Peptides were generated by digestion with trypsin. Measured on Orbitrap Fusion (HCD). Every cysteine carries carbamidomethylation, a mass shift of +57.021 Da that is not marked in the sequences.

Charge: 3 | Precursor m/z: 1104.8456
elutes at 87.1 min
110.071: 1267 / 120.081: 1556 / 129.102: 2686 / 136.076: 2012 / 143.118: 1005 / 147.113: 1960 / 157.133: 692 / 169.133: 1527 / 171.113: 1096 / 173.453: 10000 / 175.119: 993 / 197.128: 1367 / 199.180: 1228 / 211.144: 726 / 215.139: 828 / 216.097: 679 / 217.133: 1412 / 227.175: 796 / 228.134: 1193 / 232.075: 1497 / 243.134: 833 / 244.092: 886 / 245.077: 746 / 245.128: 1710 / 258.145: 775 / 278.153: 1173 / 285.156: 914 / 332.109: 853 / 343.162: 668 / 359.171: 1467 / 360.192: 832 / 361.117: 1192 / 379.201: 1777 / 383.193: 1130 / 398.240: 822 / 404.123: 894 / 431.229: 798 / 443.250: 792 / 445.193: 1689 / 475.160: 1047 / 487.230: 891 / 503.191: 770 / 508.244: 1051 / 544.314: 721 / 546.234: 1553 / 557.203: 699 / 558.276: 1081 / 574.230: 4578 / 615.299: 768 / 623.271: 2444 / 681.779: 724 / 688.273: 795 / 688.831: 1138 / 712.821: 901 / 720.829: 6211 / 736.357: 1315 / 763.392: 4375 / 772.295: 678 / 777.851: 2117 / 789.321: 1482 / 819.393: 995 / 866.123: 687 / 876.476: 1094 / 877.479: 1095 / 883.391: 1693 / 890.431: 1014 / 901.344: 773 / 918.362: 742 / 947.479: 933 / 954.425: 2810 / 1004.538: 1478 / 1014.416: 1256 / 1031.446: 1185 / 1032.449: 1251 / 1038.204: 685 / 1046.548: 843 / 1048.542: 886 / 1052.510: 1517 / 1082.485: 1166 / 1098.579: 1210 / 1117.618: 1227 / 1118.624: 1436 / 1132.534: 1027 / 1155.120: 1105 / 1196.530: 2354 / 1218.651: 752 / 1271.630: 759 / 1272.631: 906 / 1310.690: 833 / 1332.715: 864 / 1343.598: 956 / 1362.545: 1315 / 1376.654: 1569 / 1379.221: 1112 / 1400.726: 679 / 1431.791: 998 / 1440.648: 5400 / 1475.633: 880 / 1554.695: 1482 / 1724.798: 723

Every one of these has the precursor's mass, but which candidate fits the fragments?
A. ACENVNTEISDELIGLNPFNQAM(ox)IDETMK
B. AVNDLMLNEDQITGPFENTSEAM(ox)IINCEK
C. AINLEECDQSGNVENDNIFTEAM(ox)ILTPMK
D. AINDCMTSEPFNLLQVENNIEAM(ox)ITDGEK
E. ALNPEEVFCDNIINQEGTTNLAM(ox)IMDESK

Candidate A.

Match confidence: 99%
Fragment ions:
- 120.08: imm. F
- 129.10: y1-H2O
- 147.11: y1
- 232.08: b2
- 278.15: y2
- 285.16: internal GLN
- 332.11: internal SDE
- 343.16: internal ENV
- 359.17: internal NPF
- 361.12: b3
- 379.20: y3
- 398.24: internal IGLN
- 404.12: internal CEN
- 445.19: internal EISD
- 475.16: b4
- 487.23: internal PFNQ
- 503.19: internal CENV
- 508.24: y4
- 546.23: a5
- 557.20: b5-NH3
- 574.23: b5
- 623.27: y5
- 688.27: b6
- 688.83: y12-CH4SO 2+
- 720.83: y12 2+
- 736.36: y6
- 772.30: b7-NH3
- 777.85: y13 2+
- 789.32: b7
- 819.39: y7-CH4SO
- 883.39: y7
- 890.43: y8-CH4SO
- 901.34: b8-NH3
- 918.36: b8
- 954.43: y8
- 1014.42: b9-NH3
- 1031.45: b9
- 1032.45: b9 iso1
- 1082.49: y9
- 1132.53: y20-H2O 2+
- 1196.53: y10
- 1343.60: y11
- 1362.55: b12
- 1376.65: y12-CH4SO
- 1440.65: y12
- 1475.63: b13
- 1554.70: y13
- 1724.80: y15